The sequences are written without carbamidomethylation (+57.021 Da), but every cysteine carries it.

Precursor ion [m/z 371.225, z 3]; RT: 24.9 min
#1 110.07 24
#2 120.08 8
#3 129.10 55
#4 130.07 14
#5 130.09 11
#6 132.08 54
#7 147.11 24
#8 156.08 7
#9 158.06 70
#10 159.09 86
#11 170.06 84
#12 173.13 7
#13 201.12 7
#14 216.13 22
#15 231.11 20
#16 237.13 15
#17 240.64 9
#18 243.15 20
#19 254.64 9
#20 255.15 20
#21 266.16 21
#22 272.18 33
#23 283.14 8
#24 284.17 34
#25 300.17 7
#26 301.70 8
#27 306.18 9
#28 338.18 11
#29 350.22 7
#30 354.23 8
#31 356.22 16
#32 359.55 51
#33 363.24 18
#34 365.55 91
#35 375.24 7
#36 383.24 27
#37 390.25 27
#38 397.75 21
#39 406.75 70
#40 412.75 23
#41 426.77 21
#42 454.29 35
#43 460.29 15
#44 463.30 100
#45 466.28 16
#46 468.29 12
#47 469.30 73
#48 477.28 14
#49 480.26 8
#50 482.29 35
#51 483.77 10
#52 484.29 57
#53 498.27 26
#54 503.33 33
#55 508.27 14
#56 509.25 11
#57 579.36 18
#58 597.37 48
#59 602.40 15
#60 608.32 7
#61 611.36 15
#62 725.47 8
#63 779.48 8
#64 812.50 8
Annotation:
- y8 2+, 463.30
- precursor-NH3 3+, 365.55
- W immonium, 159.09
- y7 2+, 406.75
- y4, 484.29
- y1-H2O, 129.10
- y5, 597.37
- y8-H2O 2+, 454.29
- y2, 284.17
- a2, 272.18
- y3, 383.24
- b4-NH3, 498.27
- H immonium, 110.07
- y1, 147.11
- int(SK), 216.13
- y7-H2O 2+, 397.75
- y2-H2O, 266.16
- y5-H2O, 579.36
- y6 2+, 363.24
- y4-H2O, 466.28
- int(VH), 237.13
- b5-NH3, 611.36
- int(TVH), 338.18
- y1-NH3, 130.09
- b5-NH3 2+, 306.18
- y6, 725.47
- y7, 812.50
- y6-H2O 2+, 354.23
- int(LS-CO), 173.13
- int(LS), 201.12
- b2, 300.17
Best candidate: WLSKLTVHK
Certainty: firm, 99%
Monoisotopic mass: 1110.6550 Da
Precursor neutral mass: 1110.653 Da
Order taken from the database: none

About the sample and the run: Sample details: run type: standard. MS2 fragmentation method: HCD. The peptides are synthetic standards.